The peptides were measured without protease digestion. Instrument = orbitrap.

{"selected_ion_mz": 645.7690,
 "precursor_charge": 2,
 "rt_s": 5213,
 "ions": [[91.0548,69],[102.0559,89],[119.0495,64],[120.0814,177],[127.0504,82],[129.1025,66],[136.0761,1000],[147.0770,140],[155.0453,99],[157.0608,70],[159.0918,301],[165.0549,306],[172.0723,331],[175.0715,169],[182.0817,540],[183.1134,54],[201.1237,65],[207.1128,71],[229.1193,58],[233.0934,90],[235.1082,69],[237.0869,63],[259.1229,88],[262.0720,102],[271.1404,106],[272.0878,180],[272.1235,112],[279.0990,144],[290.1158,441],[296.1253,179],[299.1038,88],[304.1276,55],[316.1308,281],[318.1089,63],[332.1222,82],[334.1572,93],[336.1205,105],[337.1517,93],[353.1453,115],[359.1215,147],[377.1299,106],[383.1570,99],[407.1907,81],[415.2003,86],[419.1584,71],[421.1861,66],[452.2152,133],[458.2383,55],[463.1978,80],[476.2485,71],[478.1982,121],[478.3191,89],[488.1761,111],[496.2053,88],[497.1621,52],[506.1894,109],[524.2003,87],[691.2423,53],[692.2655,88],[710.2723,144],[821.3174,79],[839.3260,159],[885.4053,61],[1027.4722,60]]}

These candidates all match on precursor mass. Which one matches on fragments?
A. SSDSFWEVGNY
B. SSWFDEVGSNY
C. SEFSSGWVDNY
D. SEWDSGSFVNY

The answer is A.

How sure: 0.99
Fragment ions: 102.0559 = imm(E); 120.0814 = imm(F); 136.0761 = imm(Y); 147.0770 = a2; 157.0608 = b2-18; 159.0918 = imm(W); 172.0723 = internal GN; 175.0715 = b2; 182.0817 = y1; 201.1237 = internal EV-28; 207.1128 = internal SF-28; 229.1193 = internal EV; 235.1082 = internal SF; 271.1404 = internal VGN; 272.0878 = b3-18; 279.0990 = y2-17; 296.1253 = y2; 316.1308 = internal WE; 334.1572 = internal FW; 336.1205 = y3-17; 353.1453 = y3; 359.1215 = b4-18; 377.1299 = b4; 415.2003 = internal WEV; 421.1861 = internal SFW; 452.2152 = y4; 463.1978 = internal FWE; 496.2053 = a5; 506.1894 = b5-18; 524.2003 = b5; 692.2655 = b6-18; 710.2723 = b6; 821.3174 = b7-18; 839.3260 = b7